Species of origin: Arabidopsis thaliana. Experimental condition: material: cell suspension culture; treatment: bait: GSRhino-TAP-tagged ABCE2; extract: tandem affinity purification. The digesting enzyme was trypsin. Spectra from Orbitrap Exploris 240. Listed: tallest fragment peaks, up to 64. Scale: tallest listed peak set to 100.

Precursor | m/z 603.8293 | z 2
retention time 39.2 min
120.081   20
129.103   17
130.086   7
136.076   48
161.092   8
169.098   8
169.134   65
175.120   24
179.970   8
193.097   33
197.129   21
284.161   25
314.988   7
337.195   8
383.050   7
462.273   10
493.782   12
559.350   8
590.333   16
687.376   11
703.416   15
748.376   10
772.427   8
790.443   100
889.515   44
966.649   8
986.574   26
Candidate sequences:
1. GYPVSIQSLSR - 0.99
Chemical formula: C53H87N15O17
Calculated mass: 1205.6404 Da
Precursor mass error: +3.0 ppm
Share of listed intensity explained: 78%
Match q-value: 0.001
Precursor neutral mass: 1205.644 Da
Order taken from the database: G1-Y2, S8-S10
Fragment ions:
120.081   20 [unknown]
129.103   17 [unknown]
130.086   7 [unknown]
136.076   48 [immonium Y]
161.092   8 [unknown]
169.098   8 [unknown]
169.134   65 [PV-CO internal]
175.120   24 [y1]
179.970   8 [unknown]
193.097   33 [a2]
197.129   21 [PV internal]
284.161   25 [PVS internal]
314.988   7 [unknown]
337.195   8 [unknown]
383.050   7 [unknown]
462.273   10 [y4]
493.782   12 [y9^2]
559.350   8 [unknown]
590.333   16 [y5]
687.376   11 [unknown]
703.416   15 [y6]
748.376   10 [unknown]
772.427   8 [y7-H2O]
790.443   100 [y7]
889.515   44 [y8]
966.649   8 [unknown]
986.574   26 [y9]